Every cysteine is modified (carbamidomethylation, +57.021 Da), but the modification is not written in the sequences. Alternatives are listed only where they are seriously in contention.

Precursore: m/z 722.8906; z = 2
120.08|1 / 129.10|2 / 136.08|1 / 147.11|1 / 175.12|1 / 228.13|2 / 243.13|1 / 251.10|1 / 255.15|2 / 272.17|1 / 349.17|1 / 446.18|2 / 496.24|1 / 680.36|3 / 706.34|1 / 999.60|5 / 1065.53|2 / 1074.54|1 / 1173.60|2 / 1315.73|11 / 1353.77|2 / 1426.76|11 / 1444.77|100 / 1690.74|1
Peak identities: 175.12 y(1), 272.17 y(2), 999.60 y(9), 1315.73 y(11), 446.18 b(3), 1074.54 b(9), 1173.60 b(10), 255.15 y(2)-NH3, 1444.77 p, 120.08 imm. F
Ranked matches:
#1 ECRPTLFLGVPR [strong, 90%]
PTMs: only the fixed ones | Formula: C64H105N19O17S | Share of listed intensity explained: 80% | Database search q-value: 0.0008 | From protein: long-chain-fatty-acid--CoA ligase (NEMVEDRAFT_v1g231022, A7SW65)

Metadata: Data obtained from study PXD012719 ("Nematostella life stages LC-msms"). Species of origin: Nematostella vectensis. Cleavage enzyme: trypsin. The instrument used was Q Exactive. These are deconvoluted peaks, so an ion of higher charge, the precursor included, can appear at its 1+ m/z.